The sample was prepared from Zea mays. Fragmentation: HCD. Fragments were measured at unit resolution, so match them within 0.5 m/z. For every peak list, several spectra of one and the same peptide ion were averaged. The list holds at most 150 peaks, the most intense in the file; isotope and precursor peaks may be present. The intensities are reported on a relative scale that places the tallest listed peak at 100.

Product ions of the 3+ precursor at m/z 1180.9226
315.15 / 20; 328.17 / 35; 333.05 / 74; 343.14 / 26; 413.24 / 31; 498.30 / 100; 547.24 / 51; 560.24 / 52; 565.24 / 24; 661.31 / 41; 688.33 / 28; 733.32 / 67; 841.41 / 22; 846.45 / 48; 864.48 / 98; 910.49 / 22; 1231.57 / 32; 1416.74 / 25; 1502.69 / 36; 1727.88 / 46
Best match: DILFAQQTAENIAALLTPQSGAYYDLWVDGEK
Assignment confidence: very likely, 90%
Calculated mass: 3539.7460 Da
Backbone bonds with an ion: 9 of 31
Organism: Zea mays
Order not fixed by the main ion series: D1-A5, Q7-N11, I12-T17, P18-Q19, S20-D25, V28-D29, G30-K32
What each peak is: [(864.48, "y15++"), (333.05, "y3"), (733.32, "y6"), (560.24, "b5"), (547.24, "y5"), (846.45, "y7"), (1727.88, "y15"), (1502.69, "y13"), (1231.57, "b11"), (688.33, "b6"), (315.15, "y3-H2O")]